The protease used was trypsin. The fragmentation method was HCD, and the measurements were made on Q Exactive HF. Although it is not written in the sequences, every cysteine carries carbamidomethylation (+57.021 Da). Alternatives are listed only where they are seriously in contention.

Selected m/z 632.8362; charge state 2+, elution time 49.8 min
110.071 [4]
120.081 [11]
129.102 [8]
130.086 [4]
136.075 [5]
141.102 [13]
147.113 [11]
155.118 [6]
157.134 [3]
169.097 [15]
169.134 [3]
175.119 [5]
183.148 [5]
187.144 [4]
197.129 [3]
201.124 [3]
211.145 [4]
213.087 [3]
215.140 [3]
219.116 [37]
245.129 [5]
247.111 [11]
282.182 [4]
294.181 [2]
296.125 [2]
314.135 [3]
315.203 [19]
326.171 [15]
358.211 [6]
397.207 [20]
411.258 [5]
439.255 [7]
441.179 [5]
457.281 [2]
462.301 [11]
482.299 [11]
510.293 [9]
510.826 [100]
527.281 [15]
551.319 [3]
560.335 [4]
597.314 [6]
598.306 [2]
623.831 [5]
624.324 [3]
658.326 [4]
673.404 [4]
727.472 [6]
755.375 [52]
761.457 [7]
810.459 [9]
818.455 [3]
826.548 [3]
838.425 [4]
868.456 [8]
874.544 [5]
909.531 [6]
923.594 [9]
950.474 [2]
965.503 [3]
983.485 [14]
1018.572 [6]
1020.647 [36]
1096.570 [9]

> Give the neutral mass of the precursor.
1263.658 Da, the result of (m/z minus 1.00728) times 2.

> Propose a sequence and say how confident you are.
APLDIPMPDPAK - 0.99

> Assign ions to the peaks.
* 147.113 = y1 +K
* 315.203 = y3 +PA
* 527.281 = y5 +PD
* 658.326 = y6 +M
* 755.375 = y7 +P
* 868.456 = y8 +I
* 983.485 = y9 +D
* 1096.570 = y10 +L
* 597.314 = y11(2+) +P
* 169.097 = b2 +AP
* 282.182 = b3 +L
* 397.207 = b4 +D
* 510.293 = b5 +I
* 950.474 = b9
* 129.102 = y1-H2O
* 130.086 = y1-NH3
* 201.124 = y2-NH3
* 141.102 = a2
* 482.299 = a5
* 623.831 = parent-H2O(2+)
* 624.324 = parent-NH3(2+)
* 326.171 = int PLD
* 439.255 = int PLDI
* 441.179 = int PMPD

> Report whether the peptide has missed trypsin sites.
Zero missed sites.